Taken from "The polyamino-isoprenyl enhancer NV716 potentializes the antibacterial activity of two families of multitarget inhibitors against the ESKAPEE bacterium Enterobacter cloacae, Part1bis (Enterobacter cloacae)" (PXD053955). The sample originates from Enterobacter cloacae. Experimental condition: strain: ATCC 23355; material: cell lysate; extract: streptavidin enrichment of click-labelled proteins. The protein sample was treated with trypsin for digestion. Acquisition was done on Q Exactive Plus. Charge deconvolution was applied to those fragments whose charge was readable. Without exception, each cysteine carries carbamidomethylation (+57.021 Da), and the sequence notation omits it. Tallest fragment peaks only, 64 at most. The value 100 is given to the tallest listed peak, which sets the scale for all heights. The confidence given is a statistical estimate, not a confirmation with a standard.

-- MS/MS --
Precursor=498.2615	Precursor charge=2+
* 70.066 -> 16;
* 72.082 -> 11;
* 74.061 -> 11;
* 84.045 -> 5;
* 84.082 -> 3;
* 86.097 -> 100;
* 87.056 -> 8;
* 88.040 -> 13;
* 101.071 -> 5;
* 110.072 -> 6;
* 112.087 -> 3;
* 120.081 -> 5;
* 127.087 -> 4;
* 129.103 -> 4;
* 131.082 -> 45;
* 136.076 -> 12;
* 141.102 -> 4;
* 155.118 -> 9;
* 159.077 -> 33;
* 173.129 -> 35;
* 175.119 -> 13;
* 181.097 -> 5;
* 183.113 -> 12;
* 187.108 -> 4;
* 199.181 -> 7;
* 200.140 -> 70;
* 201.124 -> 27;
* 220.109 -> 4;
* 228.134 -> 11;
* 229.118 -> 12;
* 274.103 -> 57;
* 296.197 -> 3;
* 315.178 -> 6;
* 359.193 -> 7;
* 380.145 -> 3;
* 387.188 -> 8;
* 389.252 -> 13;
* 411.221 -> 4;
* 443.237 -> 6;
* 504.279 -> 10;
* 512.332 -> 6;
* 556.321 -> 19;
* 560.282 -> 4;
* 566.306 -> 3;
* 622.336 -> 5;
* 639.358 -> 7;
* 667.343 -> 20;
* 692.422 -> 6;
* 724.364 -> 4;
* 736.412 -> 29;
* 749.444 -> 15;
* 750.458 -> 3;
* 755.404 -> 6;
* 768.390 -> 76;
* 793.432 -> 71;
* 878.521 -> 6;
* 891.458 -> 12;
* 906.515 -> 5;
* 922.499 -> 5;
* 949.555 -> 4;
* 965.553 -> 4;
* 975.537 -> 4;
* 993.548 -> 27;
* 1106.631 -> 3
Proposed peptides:
1) NITYDLTR (0.98)
Mods: none | Chemical formula: C43H70N12O15 | Theoretical neutral mass: 994.5084 Da | Intensity explained: 38% | Backbone bonds with an ion: 5 of 7 | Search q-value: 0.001 | Order not fixed by the main ion series: N1-I2, L6-T7
Peaks accounted for: {"imm(T)": 74.061, "imm(L/I)": 86.097, "a1": 87.056, "imm(D)": 88.040, "imm(R-NH3)": 112.087, "imm(Y)": 136.076, "y1": 175.119, "a2": 200.140, "b2": 228.134, "internal-TYD": 380.145, "y3": 389.252, "y4": 504.279, "y5": 667.343, "y6": 768.390}